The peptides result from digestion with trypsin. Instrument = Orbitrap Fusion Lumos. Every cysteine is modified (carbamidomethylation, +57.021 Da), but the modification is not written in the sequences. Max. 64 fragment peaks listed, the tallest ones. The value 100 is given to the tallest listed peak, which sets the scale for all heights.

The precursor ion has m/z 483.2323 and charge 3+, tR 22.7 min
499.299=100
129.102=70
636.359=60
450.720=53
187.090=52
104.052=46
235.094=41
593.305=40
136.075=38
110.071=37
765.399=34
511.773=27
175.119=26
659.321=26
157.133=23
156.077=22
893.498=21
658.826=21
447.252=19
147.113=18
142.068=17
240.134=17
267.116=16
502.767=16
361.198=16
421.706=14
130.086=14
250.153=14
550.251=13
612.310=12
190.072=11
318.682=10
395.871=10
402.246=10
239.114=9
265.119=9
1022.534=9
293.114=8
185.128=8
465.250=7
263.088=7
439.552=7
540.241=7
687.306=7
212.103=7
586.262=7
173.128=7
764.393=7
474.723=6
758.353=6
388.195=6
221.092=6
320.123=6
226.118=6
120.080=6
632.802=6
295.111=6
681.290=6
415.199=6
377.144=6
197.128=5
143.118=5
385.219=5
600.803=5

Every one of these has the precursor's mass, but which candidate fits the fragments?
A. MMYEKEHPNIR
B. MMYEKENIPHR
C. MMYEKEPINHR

A, i.e. MMYEKEHPNIR. Matching b and y ions: 14 for A, 11 for B and 11 for C.

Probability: 0.99
Identified fragments:
| m/z | ion |
|---|---|
| 104.052 | imm. M |
| 110.071 | imm. H |
| 136.075 | imm. Y |
| 175.119 | y(1)+ |
| 212.103 | internal-PN |
| 235.094 | a(2)+ |
| 250.153 | y(4)++ |
| 263.088 | b(2)+ |
| 265.119 | internal-YE-CO |
| 267.116 | internal-MY-CO |
| 293.114 | internal-YE |
| 295.111 | internal-MY |
| 318.682 | y(5)++ |
| 385.219 | y(3)-NH3+ |
| 395.871 | y(9)+++ |
| 402.246 | y(3)+ |
| 439.552 | y(10)+++ |
| 447.252 | y(7)++ |
| 499.299 | y(4)+ |
| 502.767 | y(8)-H2O++ |
| 511.773 | y(8)++ |
| 550.251 | internal-YEKE |
| 593.305 | y(9)++ |
| 636.359 | y(5)+ |
| 658.826 | y(10)++ |
| 659.321 | y(10)++ iso1 |
| 765.399 | y(6)+ |
| 893.498 | y(7)+ |
| 1022.534 | y(8)+ |